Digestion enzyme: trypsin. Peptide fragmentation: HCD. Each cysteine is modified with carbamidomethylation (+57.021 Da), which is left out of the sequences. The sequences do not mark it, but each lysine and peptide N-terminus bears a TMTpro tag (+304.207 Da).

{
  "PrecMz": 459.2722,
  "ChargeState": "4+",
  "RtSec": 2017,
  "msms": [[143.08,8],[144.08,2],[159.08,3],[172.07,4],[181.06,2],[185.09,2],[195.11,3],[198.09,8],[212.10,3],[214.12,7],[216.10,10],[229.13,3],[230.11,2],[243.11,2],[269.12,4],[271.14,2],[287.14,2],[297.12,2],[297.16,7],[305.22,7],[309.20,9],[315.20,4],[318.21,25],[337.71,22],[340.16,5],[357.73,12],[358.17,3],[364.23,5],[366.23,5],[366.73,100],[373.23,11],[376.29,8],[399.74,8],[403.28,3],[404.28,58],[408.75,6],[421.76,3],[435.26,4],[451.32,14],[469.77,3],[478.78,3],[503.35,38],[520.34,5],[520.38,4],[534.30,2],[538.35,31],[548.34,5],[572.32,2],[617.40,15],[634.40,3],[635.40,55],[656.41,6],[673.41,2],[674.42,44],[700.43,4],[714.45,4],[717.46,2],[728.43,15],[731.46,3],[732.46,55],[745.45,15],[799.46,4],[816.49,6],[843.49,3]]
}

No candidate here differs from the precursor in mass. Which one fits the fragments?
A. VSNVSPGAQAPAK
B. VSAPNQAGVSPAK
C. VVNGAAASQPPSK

Answer C: VVNGAAASQPPSK. Matched ions (b and y): 2 for A, 2 for B and 12 for C.

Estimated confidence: confident
Peak assignments: 366.73 y4 2+ | 404.28 b1 | 635.40 y3 | 732.46 y4 | 674.42 b4 | 503.35 b2 | 538.35 y2 | 318.21 y3 2+ | 745.45 b5 | 728.43 b5-NH3 | 617.40 b3 | 451.32 y1 | 357.73 y4-H2O 2+ | 216.10 int(SQ) | 309.20 y3-H2O 2+ | 376.29 a1 | 143.08 int(AA) | 198.09 int(SQ-H2O) | 214.12 int(VN) | 305.22 cleaved tag | 656.41 b4-H2O | 816.49 b6 | 520.34 y2-H2O | 799.46 b6-NH3 | 172.07 int(NG) | 269.12 int(ASQ-H2O) | 714.45 y4-H2O | 212.10 int(AAS-H2O) | 159.08 int(AS) | 421.76 y5-H2O 2+ | 195.11 int(PP) | 843.49 y5-NH3 | 358.17 int(AASQ) | 572.32 y9-NH3 2+ | 717.46 a5 | 243.11 int(NGA) | 287.14 int(ASQ) | 230.11 int(AAS) | 144.08 int(NG-CO) | 185.09 int(PS) | 271.14 int(VNG)